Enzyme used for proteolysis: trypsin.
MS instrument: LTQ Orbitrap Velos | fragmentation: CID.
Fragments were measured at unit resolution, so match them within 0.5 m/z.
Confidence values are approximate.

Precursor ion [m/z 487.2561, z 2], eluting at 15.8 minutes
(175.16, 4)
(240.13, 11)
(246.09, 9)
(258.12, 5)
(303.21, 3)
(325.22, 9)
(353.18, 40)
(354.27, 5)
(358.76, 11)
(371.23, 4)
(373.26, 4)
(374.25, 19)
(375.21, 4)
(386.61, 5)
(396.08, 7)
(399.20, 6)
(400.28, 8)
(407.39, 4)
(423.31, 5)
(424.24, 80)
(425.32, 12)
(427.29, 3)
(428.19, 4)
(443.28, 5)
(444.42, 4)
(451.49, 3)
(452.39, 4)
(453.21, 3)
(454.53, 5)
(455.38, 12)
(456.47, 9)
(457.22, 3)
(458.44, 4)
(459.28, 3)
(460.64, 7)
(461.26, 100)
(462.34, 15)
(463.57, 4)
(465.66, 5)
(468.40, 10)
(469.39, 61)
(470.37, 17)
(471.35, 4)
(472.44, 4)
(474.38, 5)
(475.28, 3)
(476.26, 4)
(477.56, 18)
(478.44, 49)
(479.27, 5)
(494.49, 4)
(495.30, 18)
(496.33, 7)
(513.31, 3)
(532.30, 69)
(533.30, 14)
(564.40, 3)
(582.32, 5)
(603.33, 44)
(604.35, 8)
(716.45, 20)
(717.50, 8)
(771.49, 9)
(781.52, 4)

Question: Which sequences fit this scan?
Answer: EQLAASQAR 99%

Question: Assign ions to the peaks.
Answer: y1 (175.16), y2 (246.09), y3 (374.25), y4 (461.26), y5 (532.30), y6 (603.33), y7 (716.45), y7 2+ (358.76), b2 (258.12), b3 (371.23), b5 (513.31), y4-H2O (443.28), b2-H2O (240.13), b3-H2O (353.18), b4-H2O (424.24), b5-H2O (495.30), b6-H2O (582.32), precursor-H2O 2+ (478.44), y3 iso1 (375.21), b4-H2O iso1 (425.32), y4 iso1 (462.34), y5 iso1 (533.30), y6 iso1 (604.35), y7 iso1 (717.50)